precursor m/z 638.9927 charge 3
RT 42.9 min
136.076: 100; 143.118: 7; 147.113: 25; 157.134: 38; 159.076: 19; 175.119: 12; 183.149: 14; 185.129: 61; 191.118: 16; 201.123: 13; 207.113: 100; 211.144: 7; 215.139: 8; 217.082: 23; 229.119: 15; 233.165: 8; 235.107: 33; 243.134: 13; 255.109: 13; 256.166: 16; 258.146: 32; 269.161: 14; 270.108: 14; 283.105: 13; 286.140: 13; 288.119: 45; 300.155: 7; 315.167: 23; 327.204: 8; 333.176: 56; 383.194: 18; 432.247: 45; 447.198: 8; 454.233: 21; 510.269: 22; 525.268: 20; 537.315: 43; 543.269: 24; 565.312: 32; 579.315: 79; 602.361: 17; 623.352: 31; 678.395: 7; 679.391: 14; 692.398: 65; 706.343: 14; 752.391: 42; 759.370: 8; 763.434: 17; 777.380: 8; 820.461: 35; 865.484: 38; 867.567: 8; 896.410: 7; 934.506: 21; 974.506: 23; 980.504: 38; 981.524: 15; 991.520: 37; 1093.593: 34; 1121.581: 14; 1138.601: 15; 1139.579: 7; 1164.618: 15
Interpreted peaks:
| m/z | ion |
|---|---|
| 147.113 | y1 +K |
| 333.176 | y2 +E[+57.0215] |
| 432.247 | y3 +V |
| 579.315 | y4 +F |
| 692.398 | y5 +L |
| 763.434 | y6 +A |
| 820.461 | y7 +G |
| 934.506 | y8 +N |
| 991.520 | y9 +G |
| 1138.601 | y10 +F |
| 235.107 | b2 +AY |
| 706.343 | b7 |
| 777.380 | b8 +A |
| 315.167 | y2-18 |
| 974.506 | y9-17 |
| 1121.581 | y10-17 |
| 759.370 | b8-18 |
| 207.113 | a2 |
| 157.134 | internal AL-28 |
| 185.129 | internal AL |
| 217.082 | internal SE |
| 256.166 | internal ALA |
| 258.146 | internal VE[+57.0215]-28 |
| 270.108 | internal SEA-18 |
| 286.140 | internal VE[+57.0215] |
| 288.119 | internal SEA |
| 327.204 | internal ALAA |
| 136.076 | imm(Y) |
Possible identities:
- AYSEALAAFGNGALFVE[+57.0215]K 90%
Mods: carbamidomethylation on E17 | Calculated mass: 1913.9523 Da | Precursor mass error: +2.1 ppm | Cleavages seen: 12 of 17 | Order not fixed by the main ion series: A1-Y2, S3-A7

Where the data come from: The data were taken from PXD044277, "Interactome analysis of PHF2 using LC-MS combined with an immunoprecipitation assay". Species: Homo sapiens. Experimental condition: strain: HepG2; material: cells; genotype: overexpression of Flag/SBP-tagged PHF2; extract: streptavidin affinity pull-down; treatment: bait: Flag/SBP-PHF2. For digestion, trypsin was used. Instrument: Q Exactive (fragmentation by HCD).